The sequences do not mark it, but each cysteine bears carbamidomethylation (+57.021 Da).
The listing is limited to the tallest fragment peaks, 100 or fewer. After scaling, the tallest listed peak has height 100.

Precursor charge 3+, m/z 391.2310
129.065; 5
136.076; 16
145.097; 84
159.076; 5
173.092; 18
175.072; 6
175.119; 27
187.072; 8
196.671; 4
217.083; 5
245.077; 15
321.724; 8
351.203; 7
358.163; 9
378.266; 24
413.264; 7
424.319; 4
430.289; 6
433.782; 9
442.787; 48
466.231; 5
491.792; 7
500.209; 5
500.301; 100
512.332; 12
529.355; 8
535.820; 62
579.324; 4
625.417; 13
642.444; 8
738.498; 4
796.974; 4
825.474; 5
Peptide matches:
  TADELLVVRR (high)
Modified residues: none | Molecular formula: C50H90N16O16 | Backbone bonds with an ion: 8 of 9 | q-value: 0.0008 | From protein: Uncharacterized protein (RvY_04649, A0A1D1UZ04) | Species: Ramazzottius varieornatus | Precursor neutral mass: 1170.671 Da | Specificity: one end was not made by the enzyme
Marked peaks: [(500.30, "y8^2"), (145.10, "a2"), (535.82, "y9^2"), (442.79, "y7^2"), (175.12, "y1"), (378.27, "y6^2"), (173.09, "b2"), (245.08, "internal DE"), (625.42, "y5-NH3"), (512.33, "y4-NH3"), (433.78, "y7-H2O^2"), (358.16, "internal DEL"), (187.07, "internal AD"), (642.44, "y5"), (321.72, "y5^2"), (529.36, "y4"), (413.26, "y3-NH3"), (491.79, "y8-NH3^2"), (430.29, "y3"), (159.08, "internal AD-CO"), (217.08, "internal DE-CO"), (738.50, "y6-NH3")]

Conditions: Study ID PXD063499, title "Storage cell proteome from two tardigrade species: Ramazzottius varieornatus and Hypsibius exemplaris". Organisms in this study: Ramazzottius varieornatus and Hypsibius exemplaris. Recorded for this sample: material: storage cells; treatment: starved 48 h. The peptides come from proteins digested with trypsin. The mass spectrometer used was Orbitrap Exploris 480, with HCD as the fragmentation method.